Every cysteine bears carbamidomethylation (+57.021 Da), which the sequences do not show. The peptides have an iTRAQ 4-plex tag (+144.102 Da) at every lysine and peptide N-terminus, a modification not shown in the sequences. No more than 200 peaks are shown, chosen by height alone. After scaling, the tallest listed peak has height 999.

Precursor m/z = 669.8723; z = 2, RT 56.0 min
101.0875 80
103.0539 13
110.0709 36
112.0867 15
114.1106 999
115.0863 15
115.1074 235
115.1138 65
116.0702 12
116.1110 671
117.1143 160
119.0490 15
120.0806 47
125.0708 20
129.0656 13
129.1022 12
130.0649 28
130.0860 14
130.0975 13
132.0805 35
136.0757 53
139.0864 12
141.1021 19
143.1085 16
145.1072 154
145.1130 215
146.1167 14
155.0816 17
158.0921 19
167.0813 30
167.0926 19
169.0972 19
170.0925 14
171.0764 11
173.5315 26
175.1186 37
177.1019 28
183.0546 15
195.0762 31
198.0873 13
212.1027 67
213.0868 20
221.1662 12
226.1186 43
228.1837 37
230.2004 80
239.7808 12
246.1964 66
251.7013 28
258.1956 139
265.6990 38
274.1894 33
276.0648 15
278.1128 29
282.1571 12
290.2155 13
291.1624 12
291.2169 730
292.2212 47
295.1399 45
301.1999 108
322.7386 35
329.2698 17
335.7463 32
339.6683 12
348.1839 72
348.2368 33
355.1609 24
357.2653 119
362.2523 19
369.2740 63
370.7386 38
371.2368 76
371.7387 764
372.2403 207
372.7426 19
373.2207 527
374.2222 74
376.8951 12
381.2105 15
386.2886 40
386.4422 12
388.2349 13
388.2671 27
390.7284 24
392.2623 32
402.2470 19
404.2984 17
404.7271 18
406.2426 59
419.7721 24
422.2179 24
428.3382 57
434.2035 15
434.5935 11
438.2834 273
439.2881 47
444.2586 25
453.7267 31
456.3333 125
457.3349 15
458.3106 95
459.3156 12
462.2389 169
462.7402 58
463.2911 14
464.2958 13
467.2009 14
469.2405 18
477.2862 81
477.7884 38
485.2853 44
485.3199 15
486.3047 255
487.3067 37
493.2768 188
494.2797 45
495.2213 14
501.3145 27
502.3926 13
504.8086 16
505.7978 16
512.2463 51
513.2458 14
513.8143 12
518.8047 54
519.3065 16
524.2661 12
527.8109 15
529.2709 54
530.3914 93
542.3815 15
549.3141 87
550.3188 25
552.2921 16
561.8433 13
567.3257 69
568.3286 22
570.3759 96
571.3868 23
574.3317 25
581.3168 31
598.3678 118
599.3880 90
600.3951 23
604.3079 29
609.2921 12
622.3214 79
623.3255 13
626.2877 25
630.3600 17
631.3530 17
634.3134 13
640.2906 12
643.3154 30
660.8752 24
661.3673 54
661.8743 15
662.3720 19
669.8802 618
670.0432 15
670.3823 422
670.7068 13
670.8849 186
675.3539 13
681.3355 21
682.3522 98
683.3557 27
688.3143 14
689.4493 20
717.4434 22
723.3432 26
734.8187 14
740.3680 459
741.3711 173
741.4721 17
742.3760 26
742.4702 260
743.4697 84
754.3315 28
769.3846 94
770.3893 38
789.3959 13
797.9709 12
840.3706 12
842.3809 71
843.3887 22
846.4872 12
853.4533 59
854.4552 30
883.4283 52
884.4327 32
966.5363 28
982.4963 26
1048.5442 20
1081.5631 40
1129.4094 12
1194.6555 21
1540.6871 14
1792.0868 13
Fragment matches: 114.1106: reporter, 115.1074: reporter, 115.1138: reporter, 116.1110: reporter, 117.1143: reporter, 120.0806: F immonium, 230.2004: a1, 258.1956: b1, 274.1894: y1-NH3, 291.2169: y1, 292.2212: y1 M+1, 329.2698: a2, 357.2653: b2, 388.2349: y2-H2O, 406.2426: y2, 428.3382: a3, 456.3333: b3, 457.3349: b3 M+1, 493.2768: y3, 494.2797: y3 M+1, 542.3815: a4, 570.3759: b4, 604.3079: y4-H2O, 622.3214: y4, 623.3255: y4 M+1, 660.8752: parent-H2O^2, 661.3673: parent-NH3^2, 661.8743: parent-NH3^2 M+1, 662.3720: parent-NH3^2 M+2, 669.8802: parent^2, 670.3823: parent^2 M+1, 670.8849: parent^2 M+2, 689.4493: a5, 717.4434: b5, 769.3846: y5, 770.3893: y5 M+1, 846.4872: b6, 883.4283: y6, 884.4327: y6 M+1, 982.4963: y7, 1048.5442: b8, 1081.5631: y8
Candidates, best first:
  LVVNFESDK | 99%
PTMs: only the fixed ones
Explained intensity: 42%
Backbone bonds with an ion: 8 of 8
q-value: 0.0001
From protein: Protein-glutamine gamma-glutamyltransferase 2 (TGM2, P21980)
Taxon: Homo sapiens
Order not fixed by the main ion series: none

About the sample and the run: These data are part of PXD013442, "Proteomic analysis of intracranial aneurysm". The sample material stems from Homo sapiens. Sample details: material: brain vessel tissue; groups in itraq mix: control and three intracranial aneurysm subgroups (pooled). Proteins were subjected to digestion with trypsin. Mass spectrometer: LTQ Orbitrap. Fragmentation method: HCD.